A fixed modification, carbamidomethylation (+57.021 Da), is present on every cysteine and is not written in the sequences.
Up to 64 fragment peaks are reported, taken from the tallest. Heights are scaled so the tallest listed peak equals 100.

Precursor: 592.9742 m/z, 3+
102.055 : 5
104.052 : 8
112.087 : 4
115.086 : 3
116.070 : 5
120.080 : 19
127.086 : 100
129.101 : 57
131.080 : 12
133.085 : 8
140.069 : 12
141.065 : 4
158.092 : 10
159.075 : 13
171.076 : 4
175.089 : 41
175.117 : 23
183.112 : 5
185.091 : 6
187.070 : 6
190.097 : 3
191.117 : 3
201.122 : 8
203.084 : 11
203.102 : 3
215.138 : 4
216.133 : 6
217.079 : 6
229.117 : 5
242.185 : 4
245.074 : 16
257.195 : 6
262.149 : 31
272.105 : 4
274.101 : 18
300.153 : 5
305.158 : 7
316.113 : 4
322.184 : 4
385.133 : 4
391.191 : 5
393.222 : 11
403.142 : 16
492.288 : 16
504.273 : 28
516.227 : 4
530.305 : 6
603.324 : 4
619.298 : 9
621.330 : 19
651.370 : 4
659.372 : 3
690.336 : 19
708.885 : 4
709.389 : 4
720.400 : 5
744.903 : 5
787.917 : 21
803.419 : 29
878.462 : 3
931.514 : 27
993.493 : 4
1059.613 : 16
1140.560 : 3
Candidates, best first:
1. AMSADEIKKLADLESR - near certain
Share of listed intensity explained: 46%
Cleavages seen: 12 of 15
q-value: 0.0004
Protein match: Large ribosomal subunit protein uL10 (rplJ, P41103)
Position in protein: 114-129
Precursor neutral mass: 1775.901 Da
What each peak is: imm E 102.055, imm M 104.052, imm R-NH3 112.087, y1-NH3 158.092, a2 175.089, y1 175.117, b2 203.084, y2 262.149, b3-H2O 272.105, int(SAD) 274.101, int(LAD) 300.153, int(ADE) 316.113, y3 391.191, int(SADE) 403.142, y4 504.273, y9²⁺ 530.305, y5 619.298, y11²⁺ 651.370, y6 690.336, y12²⁺ 708.885, y12²⁺ iso1 709.389, y14²⁺ 787.917, y7 803.419, y8 931.514, y9 1059.613
Apparently also in the isolation window: ETSTSKFDGTVEVAFR [z=3] - y2 322.184, y3 393.222, y4 492.288, y5 621.330, y6 720.400, y8 878.462, y9 993.493, y10 1140.560

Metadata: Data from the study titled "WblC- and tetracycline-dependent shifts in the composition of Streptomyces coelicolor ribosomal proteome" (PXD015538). Sample origin: Streptomyces coelicolor A3(2). Sample conditions: strain: A3(2); material: 70S ribosome fraction; genotype: wblC deletion mutant; treatment: tetracycline; dose: 0.25 µg/ml; time: 2 h. Enzyme used for proteolysis: trypsin. These are HCD spectra acquired on Q Exactive.